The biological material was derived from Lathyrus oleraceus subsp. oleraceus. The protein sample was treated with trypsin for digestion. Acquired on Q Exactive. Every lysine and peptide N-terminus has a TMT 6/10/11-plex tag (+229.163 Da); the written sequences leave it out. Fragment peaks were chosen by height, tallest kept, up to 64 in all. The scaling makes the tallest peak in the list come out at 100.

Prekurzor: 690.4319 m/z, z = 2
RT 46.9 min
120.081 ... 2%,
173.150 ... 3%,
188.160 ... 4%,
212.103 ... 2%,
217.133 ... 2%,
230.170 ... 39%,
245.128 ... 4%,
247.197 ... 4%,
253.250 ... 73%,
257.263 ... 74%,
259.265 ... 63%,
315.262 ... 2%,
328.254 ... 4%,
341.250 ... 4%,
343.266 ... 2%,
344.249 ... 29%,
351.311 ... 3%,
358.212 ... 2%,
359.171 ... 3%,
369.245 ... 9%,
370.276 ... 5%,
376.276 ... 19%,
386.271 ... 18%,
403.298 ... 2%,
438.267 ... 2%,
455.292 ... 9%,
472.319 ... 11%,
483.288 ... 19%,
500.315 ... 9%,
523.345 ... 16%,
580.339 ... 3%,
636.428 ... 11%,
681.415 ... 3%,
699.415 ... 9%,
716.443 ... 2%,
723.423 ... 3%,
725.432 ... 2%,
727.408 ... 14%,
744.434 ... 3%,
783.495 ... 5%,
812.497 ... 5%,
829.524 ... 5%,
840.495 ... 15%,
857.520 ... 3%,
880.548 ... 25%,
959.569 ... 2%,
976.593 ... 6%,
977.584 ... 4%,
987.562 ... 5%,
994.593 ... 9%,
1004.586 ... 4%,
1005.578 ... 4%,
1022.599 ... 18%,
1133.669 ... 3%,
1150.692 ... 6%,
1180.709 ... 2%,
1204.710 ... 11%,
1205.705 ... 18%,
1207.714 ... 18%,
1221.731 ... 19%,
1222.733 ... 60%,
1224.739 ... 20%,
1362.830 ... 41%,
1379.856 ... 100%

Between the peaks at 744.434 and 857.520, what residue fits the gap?
The distance between the peaks is 113.086, which fits the residue mass of leucine or isoleucine (L/I), 113.084.

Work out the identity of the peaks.
p (1379.856) | whole tag (230.170) | y5 (880.548) | b2-17 (483.288) | y1 (376.276) | b1 (386.271) | y2 (523.345) | b5-17 (840.495) | b4-17 (727.408) | y3 (636.428) | a2 (472.319) | b2 (500.315) | y6 (994.593) | a6 (976.593) | a5 (829.524) | b6-17 (987.562) | y4 (783.495) | b6 (1004.586) | int. NPF (359.171) | b4 (744.434) | b3-17 (580.339) | b5 (857.520) | a4 (716.443) | F immonium (120.081) | int. PFL (358.212)

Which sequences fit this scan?
RNPFLFK
Posterior probability: 99%

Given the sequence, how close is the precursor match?
Calculated m/z 690.4318 implies an error of +0.1 ppm.

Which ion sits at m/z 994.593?
Ion: y6. m/z: 994.593. Corresponds to the last 6 residues (NPFLFK), charge 1+.

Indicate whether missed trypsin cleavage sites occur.
Missed cleavages: 1; C-terminal to R1.